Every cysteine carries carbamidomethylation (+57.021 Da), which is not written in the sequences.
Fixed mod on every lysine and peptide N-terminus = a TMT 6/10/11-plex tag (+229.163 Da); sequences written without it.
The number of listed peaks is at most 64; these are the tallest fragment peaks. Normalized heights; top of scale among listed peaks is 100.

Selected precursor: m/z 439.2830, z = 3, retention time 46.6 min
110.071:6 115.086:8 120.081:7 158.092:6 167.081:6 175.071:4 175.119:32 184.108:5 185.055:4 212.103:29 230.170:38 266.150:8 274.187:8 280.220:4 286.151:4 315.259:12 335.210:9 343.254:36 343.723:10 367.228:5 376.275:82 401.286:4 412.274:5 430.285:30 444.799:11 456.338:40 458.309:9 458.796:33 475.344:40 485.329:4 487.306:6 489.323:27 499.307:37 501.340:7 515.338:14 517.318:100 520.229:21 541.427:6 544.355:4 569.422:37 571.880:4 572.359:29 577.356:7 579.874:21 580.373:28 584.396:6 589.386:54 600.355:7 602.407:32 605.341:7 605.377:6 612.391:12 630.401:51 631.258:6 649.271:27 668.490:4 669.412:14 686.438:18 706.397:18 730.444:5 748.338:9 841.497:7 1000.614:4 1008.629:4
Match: ISSLPNVK
Chance of being right: 99%
Could also be: none found
Modifications: only the fixed ones
Calculated mass: 1314.8277 Da
Share of listed intensity explained: 60%
Bond coverage: 7 of 7
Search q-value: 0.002
Measured neutral mass: 1314.827 Da
Peaks accounted for: 376.275 y1, 475.344 y2, 589.386 y3, 686.438 y4, 343.723 y4++, 343.254 b1, 430.285 b2, 517.318 b3, 630.401 b4, 841.497 b6, 572.359 y3-NH3, 669.412 y4-NH3, 335.210 y4-NH3++, 412.274 b2-H2O, 499.307 b3-H2O, 612.391 b4-H2O, 315.259 a1, 489.323 a3, 602.407 a4, 175.071 internal-SS, 184.108 internal-PN-CO, 212.103 internal-PN, 230.170 cleaved tag
Likely interfering peptide: LIIVEGCQR (3+, m/z 439.59): 175.119 y1, 456.338 b2, 520.229 y4, 569.422 b3, 649.271 y5, 668.490 b4, 748.338 y6

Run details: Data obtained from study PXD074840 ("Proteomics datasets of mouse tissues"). Taxonomy: Mus musculus. The sample: strain: C57BL/6N; sex: male and female mixed in TMT set. Digestion: trypsin. Fragmentation was carried out by HCD, with Orbitrap Exploris 240 as the instrument.